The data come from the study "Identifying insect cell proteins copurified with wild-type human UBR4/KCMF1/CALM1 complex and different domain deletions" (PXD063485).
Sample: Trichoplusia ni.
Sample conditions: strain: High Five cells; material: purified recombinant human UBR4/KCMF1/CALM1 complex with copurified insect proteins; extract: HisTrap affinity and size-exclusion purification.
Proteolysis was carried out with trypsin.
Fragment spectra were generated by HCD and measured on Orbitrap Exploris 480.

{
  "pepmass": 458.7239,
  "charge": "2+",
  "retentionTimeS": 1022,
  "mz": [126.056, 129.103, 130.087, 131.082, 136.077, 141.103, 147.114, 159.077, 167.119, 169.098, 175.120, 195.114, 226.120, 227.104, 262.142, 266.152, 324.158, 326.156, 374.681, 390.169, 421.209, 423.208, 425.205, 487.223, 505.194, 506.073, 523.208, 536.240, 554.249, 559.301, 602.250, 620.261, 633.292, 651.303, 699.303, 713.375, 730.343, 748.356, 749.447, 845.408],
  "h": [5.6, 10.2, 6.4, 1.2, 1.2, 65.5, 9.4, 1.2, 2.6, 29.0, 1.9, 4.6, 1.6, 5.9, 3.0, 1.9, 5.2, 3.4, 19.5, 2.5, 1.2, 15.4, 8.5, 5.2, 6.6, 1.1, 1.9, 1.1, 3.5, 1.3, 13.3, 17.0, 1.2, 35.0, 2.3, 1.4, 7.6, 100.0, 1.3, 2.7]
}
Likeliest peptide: APPPEYDK (0.99)
Molecular formula: C42H61N9O14
Theoretical neutral mass: 915.4338 Da
Ions assigned: y1-H2O = 129.103, y1-NH3 = 130.087, immonium Y = 136.077, a2 = 141.103, y1 = 147.114, int. PP-CO = 167.119, b2 = 169.098, int. PP = 195.114, int. PE = 227.104, y2 = 262.142, b3 = 266.152, int. PPE = 324.158, y5^2 = 326.156, y6^2 = 374.681, int. PEY = 390.169, int. PPPE = 421.209, y7^2 = 423.208, y3 = 425.205, int. PPEY = 487.223, int. PEYD = 505.194, y4-H2O = 536.240, y4 = 554.249, int. PPEYD = 602.250, y5-H2O = 633.292, y5 = 651.303, int. PPPEYD = 699.303, y6-H2O = 730.343, y6 = 748.356, y7 = 845.408